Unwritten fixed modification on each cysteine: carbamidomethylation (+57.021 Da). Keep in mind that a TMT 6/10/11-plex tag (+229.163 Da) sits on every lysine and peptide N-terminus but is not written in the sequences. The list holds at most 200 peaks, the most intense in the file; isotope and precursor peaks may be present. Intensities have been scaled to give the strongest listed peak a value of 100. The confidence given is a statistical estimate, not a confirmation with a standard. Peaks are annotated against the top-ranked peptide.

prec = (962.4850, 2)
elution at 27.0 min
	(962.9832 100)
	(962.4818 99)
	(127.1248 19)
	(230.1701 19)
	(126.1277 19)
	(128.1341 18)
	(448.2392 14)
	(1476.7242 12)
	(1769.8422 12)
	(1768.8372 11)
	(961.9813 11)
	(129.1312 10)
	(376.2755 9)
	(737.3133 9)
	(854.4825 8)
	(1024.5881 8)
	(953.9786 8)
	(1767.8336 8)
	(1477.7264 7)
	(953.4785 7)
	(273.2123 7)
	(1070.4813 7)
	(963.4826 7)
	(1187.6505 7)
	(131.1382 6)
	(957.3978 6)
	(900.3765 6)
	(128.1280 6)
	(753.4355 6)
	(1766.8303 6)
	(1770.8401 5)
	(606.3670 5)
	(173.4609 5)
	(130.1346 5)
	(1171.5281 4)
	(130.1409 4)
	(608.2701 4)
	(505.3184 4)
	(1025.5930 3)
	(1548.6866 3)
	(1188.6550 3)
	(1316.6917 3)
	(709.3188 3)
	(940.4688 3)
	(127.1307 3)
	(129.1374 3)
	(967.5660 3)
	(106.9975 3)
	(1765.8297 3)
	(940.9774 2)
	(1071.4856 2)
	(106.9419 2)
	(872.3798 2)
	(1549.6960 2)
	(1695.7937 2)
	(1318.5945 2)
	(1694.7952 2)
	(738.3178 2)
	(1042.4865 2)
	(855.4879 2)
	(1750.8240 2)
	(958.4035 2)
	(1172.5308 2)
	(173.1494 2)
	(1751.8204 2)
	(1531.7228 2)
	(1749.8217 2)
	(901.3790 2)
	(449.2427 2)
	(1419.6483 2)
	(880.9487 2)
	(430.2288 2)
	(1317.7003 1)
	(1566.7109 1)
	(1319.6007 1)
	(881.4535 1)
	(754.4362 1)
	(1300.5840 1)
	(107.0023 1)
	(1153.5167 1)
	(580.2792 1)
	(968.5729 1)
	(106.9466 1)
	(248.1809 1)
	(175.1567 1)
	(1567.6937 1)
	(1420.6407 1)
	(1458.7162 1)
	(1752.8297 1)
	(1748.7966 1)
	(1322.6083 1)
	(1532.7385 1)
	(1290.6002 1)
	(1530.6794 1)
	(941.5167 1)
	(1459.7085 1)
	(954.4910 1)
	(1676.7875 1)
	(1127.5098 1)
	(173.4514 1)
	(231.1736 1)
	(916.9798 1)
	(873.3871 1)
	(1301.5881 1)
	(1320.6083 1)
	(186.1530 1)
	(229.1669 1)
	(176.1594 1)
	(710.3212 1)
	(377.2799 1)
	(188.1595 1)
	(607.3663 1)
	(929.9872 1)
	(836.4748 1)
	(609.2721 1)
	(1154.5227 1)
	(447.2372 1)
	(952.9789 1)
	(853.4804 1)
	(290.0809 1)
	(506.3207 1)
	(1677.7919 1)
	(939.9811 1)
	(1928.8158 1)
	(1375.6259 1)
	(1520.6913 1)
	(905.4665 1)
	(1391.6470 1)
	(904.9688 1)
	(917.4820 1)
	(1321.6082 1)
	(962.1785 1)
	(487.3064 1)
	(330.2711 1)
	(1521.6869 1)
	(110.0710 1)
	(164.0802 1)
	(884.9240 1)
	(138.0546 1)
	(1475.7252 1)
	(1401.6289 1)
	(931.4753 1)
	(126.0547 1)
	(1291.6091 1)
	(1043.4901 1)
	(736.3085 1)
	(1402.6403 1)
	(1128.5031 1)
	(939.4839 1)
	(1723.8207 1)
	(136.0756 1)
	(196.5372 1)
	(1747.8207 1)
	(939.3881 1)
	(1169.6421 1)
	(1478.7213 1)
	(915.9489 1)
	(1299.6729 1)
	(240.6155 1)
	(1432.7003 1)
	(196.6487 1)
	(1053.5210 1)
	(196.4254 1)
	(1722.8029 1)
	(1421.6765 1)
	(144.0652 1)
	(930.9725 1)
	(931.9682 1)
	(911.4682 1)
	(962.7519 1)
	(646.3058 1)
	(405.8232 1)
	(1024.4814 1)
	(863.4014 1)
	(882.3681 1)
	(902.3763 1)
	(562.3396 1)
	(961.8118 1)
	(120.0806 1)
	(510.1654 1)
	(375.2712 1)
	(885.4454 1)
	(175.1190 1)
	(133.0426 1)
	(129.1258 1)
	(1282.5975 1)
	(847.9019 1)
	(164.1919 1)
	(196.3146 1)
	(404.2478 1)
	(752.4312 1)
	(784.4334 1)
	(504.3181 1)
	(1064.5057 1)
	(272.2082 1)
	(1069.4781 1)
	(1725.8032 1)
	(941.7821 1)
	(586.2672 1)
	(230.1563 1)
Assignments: 376.2755 (y(1)), 505.3184 (y(2)), 606.3670 (y(3)), 753.4355 (y(4)), 854.4825 (y(5)), 967.5660 (y(6)), 1024.5881 (y(7)), 1187.6505 (y(8)), 1316.6917 (y(9)), 1476.7242 (y(10)), 448.2392 (b(1)), 608.2701 (b(2)), 737.3133 (b(3)), 900.3765 (b(4)), 957.3978 (b(5)), 1070.4813 (b(6)), 1171.5281 (b(7)), 1318.5945 (b(8)), 1419.6483 (b(9)), 1548.6866 (b(10)), 487.3064 (y(2)-H2O), 836.4748 (y(5)-H2O), 1169.6421 (y(8)-H2O), 1299.6729 (y(9)-NH3), 1458.7162 (y(10)-H2O), 882.3681 (b(4)-H2O), 939.3881 (b(5)-H2O), 1153.5167 (b(7)-H2O), 1300.5840 (b(8)-H2O), 1401.6289 (b(9)-H2O), 1530.6794 (b(10)-H2O), 580.2792 (a(2)), 709.3188 (a(3)), 872.3798 (a(4)), 1042.4865 (a(6)), 1290.6002 (a(8)), 1391.6470 (a(9)), 1520.6913 (a(10)), 953.4785 (prec-H2O^2), 962.4818 (prec^2), 290.0809 (int(CE)), 510.1654 (int(CEYG)), 120.0806 (imm(F)), 133.0426 (imm(C(cam))), 136.0756 (imm(Y)), 230.1701 (whole tag), 126.1277 (tag reporter), 127.1248 (tag reporter), 127.1307 (tag reporter), 128.1280 (tag reporter), 128.1341 (tag reporter), 129.1258 (tag reporter), 129.1312 (tag reporter), 129.1374 (tag reporter), 130.1346 (tag reporter), 130.1409 (tag reporter), 131.1382 (tag reporter), 231.1736 (whole tag M+1), 377.2799 (y(1) M+1), 449.2427 (b(1) M+1), 506.3207 (y(2) M+1), 607.3663 (y(3) M+1), 609.2721 (b(2) M+1), 710.3212 (a(3) M+1), 738.3178 (b(3) M+1), 754.4362 (y(4) M+1), 855.4879 (y(5) M+1), 873.3871 (a(4) M+1), 901.3790 (b(4) M+1), 902.3763 (b(4) M+2), 953.9786 (prec-H2O^2 M+1), 958.4035 (b(5) M+1), 962.9832 (prec^2 M+1), 963.4826 (prec^2 M+2), 968.5729 (y(6) M+1), 1025.5930 (y(7) M+1), 1043.4901 (a(6) M+1), 1071.4856 (b(6) M+1), 1154.5227 (b(7)-H2O M+1), 1172.5308 (b(7) M+1), 1188.6550 (y(8) M+1), 1291.6091 (a(8) M+1), 1301.5881 (b(8)-H2O M+1), 1317.7003 (y(9) M+1), 1319.6007 (b(8) M+1), 1320.6083 (b(8) M+2), 1321.6082 (b(8) M+3), 1402.6403 (b(9)-H2O M+1), 1420.6407 (b(9) M+1), 1459.7085 (y(10)-H2O M+1), 1477.7264 (y(10) M+1), 1478.7213 (y(10) M+2), 1521.6869 (a(10) M+1), 1549.6960 (b(10) M+1)
Interpretation: W(+31.99)CEYGLTFTEK (fairly high)
Modified residues: dioxidation on W1
Calculated mass: 1922.9490 Da
Mass error: +3.4 ppm
Explained intensity: 79%
Observed mass: 1922.955 Da
Order not shown by the fragments: none

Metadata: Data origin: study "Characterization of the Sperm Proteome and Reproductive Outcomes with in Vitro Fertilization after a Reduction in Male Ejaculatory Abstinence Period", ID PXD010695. Taxon: Homo sapiens. Sample conditions: material: sperm from semen; clinical group: normal. Protein digestion was performed with trypsin. Acquisition details: instrument Orbitrap Fusion, fragmentation HCD.